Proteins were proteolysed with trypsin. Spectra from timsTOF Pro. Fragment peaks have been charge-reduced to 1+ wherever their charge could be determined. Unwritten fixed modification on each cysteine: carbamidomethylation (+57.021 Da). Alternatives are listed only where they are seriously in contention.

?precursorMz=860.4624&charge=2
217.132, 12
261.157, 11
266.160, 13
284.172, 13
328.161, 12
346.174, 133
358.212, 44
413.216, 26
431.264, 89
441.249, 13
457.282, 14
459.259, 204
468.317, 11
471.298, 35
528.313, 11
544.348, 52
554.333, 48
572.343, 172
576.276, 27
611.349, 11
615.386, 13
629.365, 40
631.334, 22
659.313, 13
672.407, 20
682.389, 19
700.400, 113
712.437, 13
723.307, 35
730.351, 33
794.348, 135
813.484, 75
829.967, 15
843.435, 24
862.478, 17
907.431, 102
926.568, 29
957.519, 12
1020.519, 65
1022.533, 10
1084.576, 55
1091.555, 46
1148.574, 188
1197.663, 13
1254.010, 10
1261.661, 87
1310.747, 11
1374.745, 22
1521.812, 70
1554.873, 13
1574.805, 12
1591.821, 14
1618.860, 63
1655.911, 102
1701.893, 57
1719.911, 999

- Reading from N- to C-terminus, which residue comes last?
  It is lysine (K).

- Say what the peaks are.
  284.172: y2 | 413.216: y3 | 576.276: y4 | 723.307: y5 | 794.348: y6 | 907.431: y7 | 1020.519: y8 | 1091.555: y9 | 1148.574: y10 | 1261.661: y11 | 631.334: y11 2+ | 1374.745: y12 | 1521.812: y13 | 1618.860: y14 | 346.174: b3 | 459.259: b4 | 572.343: b5 | 629.365: b6 | 700.400: b7 | 813.484: b8 | 926.568: b9 | 266.160: y2-H2O | 659.313: y5-CH4SO | 730.351: y6-CH4SO | 843.435: y7-CH4SO | 1084.576: y10-CH4SO | 1197.663: y11-CH4SO | 1310.747: y12-CH4SO | 1554.873: y14-CH4SO | 328.161: b3-H2O | 441.249: b4-H2O | 554.333: b5-H2O | 611.349: b6-H2O | 682.389: b7-H2O | 431.264: a4 | 544.348: a5 | 672.407: a7 | 1719.911: precursor | 261.157: internal FI | 358.212: internal PFI | 471.298: internal PFIL | 528.313: internal PFILG

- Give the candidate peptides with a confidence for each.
  TPFILGALIAM(ox)YEHK
Reliability: 0.99
Not ruled out: none found